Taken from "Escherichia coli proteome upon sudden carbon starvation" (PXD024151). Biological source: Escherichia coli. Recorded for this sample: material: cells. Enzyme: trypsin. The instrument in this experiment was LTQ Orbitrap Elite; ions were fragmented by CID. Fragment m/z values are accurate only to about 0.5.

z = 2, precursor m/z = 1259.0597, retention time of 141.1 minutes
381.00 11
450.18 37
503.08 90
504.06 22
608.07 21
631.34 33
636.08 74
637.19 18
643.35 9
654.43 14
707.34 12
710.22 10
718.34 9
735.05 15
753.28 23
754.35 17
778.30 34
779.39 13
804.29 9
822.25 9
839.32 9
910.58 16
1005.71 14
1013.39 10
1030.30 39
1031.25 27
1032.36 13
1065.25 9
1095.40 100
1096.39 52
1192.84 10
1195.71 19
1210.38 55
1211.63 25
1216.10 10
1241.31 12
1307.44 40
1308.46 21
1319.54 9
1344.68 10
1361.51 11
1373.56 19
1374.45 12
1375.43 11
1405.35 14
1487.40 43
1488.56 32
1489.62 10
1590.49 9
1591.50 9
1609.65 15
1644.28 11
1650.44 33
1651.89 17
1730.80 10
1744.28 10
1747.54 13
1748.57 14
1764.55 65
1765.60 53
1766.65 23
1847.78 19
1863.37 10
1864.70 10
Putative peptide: [Gln->pyro-Glu]-QPDGSWVNYNYDWMFKPGAMK
Confidence in the match: firm, 99%
Mods: cyclisation to pyroglutamate on the N-terminus; Protein's organism: Escherichia coli; Order taken from the database: Q1-G4, S5-V7, W13-M14, P17-K21
Annotated peaks: b(4) at 381.00; b(5)-H2O at 450.18; y(5) at 503.08; y(5) iso1 at 504.06; y(6) at 631.34; b(6)-H2O at 636.08; b(7)-H2O at 735.05; b(7) at 753.28; y(7) at 778.30; y(7) iso1 at 779.39; a(8) at 839.32; b(9)-NH3 at 1013.39; b(9) at 1030.30; b(9) iso1 at 1031.25; y(9) at 1095.40; y(9) iso1 at 1096.39; y(10) at 1210.38; b(11) at 1307.44; b(11) iso1 at 1308.46; y(11) at 1373.56; y(11) iso1 at 1374.45; b(12)-NH3 at 1405.35; y(12) at 1487.40; y(12) iso1 at 1488.56; b(13)-H2O at 1590.49; y(13) at 1650.44; y(14)-NH3 at 1747.54; y(14)-NH3 iso1 at 1748.57; y(14) at 1764.55; y(14) iso1 at 1765.60